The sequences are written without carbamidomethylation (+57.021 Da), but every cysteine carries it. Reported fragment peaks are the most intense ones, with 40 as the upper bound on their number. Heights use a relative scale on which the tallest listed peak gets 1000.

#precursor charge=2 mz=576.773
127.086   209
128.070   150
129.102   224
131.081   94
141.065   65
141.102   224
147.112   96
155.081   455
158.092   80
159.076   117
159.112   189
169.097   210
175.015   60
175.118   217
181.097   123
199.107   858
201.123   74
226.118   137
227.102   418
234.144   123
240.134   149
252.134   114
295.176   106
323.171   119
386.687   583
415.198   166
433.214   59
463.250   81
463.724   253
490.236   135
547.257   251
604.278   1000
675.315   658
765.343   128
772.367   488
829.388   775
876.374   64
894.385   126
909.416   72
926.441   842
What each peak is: {"175.118": "y1", "433.214": "y5", "490.236": "y6", "547.257": "y7", "604.278": "y8", "675.315": "y9", "772.367": "y10", "386.687": "y10++", "829.388": "y11", "415.198": "y11++", "926.441": "y12", "463.724": "y12++", "227.102": "b2", "158.092": "y1-NH3", "909.416": "y12-NH3", "128.070": "a1", "199.107": "a2", "127.086": "internal PG-CO", "141.102": "internal AP-CO", "155.081": "internal PG", "169.097": "internal AP", "226.118": "internal APG", "252.134": "internal PGP", "323.171": "internal APGP"}
Possible sequences:
1. (+26.02)-EAPGPAGGGGGGSR: 85%
2. anything else: 15%
PTMs: an acetaldehyde adduct on the N-terminus; Calculated monoisotopic mass: 1151.5319 Da; Matched intensity: 82%; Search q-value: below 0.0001; Protein: Telomerase RNA component interacting RNase (TRIR, Q9BQ61); Protein positions: 14-27; Species: Homo sapiens

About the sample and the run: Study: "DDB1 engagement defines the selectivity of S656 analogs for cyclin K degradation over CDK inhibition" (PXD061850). The sample is from Homo sapiens. The sample: strain: OCI-AML5; material: cells. Enzymatic digestion was performed using trypsin. How were the spectra acquired? On Q Exactive HF, using HCD.